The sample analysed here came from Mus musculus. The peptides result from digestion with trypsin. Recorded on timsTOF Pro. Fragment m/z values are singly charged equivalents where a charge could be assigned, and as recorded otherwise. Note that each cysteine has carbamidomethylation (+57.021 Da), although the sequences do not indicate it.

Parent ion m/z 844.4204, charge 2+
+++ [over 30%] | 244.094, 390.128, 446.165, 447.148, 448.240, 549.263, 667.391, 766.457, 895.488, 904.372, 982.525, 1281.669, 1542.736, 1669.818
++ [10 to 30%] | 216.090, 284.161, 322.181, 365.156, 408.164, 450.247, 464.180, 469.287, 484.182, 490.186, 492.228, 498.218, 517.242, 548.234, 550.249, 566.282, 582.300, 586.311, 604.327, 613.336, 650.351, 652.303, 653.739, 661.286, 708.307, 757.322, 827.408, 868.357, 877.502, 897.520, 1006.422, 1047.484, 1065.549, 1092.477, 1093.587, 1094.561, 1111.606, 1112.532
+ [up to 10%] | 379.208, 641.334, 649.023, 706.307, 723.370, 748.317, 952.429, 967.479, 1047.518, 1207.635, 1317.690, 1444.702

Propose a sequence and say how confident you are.
QDYGLESEVAQHLAK
Assignment confidence: secure, 99%

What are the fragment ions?
y6: 667.39
y7: 766.46
y8: 895.49
y9: 982.53
y12: 1281.67
y12^2: 641.33
b2: 244.09
b4: 464.18
b6: 706.31
b10: 1092.48
y6-NH3: 650.35
y8-H2O: 877.50
y10-NH3: 1094.56
y11-NH3: 1207.64
y11-NH3^2: 604.33
y14-NH3: 1542.74
b3-NH3: 390.13
b4-H2O: 446.17
b4-NH3: 447.15
b8-H2O: 904.37
int. QHL: 379.21
int. AQHL: 450.25

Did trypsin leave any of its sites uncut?
Zero.

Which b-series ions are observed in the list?
b2, b4, b6 and b10.

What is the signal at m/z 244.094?
Peak at m/z 244.094, assigned b2: the first 2 residues (QD), charge 1+.

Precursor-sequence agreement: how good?
Referenced to the computed m/z of 844.4179, the error is +2.9 ppm.